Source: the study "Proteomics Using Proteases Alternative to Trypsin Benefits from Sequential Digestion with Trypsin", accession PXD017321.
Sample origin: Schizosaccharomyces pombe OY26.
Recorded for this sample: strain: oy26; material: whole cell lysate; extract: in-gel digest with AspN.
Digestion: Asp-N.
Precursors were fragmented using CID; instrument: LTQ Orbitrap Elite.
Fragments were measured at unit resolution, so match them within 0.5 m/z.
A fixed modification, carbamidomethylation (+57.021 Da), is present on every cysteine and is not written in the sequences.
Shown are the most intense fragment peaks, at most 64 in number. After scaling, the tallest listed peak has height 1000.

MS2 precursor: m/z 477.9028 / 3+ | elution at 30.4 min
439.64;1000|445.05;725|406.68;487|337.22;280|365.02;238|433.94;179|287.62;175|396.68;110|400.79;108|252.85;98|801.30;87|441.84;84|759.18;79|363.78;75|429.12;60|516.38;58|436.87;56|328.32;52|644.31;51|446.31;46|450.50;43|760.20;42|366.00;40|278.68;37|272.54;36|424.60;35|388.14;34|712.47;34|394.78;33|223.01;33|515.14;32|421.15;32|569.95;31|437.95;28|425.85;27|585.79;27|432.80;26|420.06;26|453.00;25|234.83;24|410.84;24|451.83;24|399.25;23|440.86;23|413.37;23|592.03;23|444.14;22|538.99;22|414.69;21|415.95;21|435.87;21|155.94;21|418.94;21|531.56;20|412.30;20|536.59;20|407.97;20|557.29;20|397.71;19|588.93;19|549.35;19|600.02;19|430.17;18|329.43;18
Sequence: DERTQEERNRV (probable)
PTMs: none; Chemical formula: C55H94N22O23; Precursor mass error: +0.2 ppm; Bond coverage: 6 of 10; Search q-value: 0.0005; Source protein: 26S proteasome regulatory subunit 4 homolog (mts2, P36612); Protein positions: 96-106; Organism: Schizosaccharomyces pombe; Measured neutral mass: 1430.687 Da; Stretches of unproven order: T4-E6, N9-V11
Matched peaks:
439.64;1000 = y10³⁺|445.05;725 = b7²⁺|406.68;487 = ?|337.22;280 = y5²⁺|365.02;238 = ?|433.94;179 = y10-H2O³⁺ or y10-NH3³⁺|287.62;175 = ?|396.68;110 = y9³⁺|400.79;108 = ?|252.85;98 = ?|801.30;87 = ?|441.84;84 = ?|759.18;79 = b6|363.78;75 = ?|429.12;60 = ?|516.38;58 = y8²⁺|436.87;56 = ?|328.32;52 = ?|644.31;51 = ?|446.31;46 = ?|450.50;43 = ?|760.20;42 = b6 isotope|366.00;40 = ?|278.68;37 = ?|272.54;36 = ?|424.60;35 = ?|388.14;34 = y3|712.47;34 = ?|394.78;33 = ?|223.01;33 = ?|515.14;32 = ?|421.15;32 = ?|569.95;31 = ?|437.95;28 = ?|425.85;27 = ?|585.79;27 = ?|432.80;26 = ?|420.06;26 = ?|453.00;25 = ?|234.83;24 = ?|410.84;24 = ?|451.83;24 = ?|399.25;23 = ?|440.86;23 = ?|413.37;23 = ?|592.03;23 = ?|444.14;22 = ?|538.99;22 = ?|414.69;21 = ?|415.95;21 = ?|435.87;21 = ?|155.94;21 = ?|418.94;21 = ?|531.56;20 = ?|412.30;20 = ?|536.59;20 = ?|407.97;20 = ?|557.29;20 = ?|397.71;19 = ?|588.93;19 = ?|549.35;19 = ?|600.02;19 = ?|430.17;18 = ?|329.43;18 = ?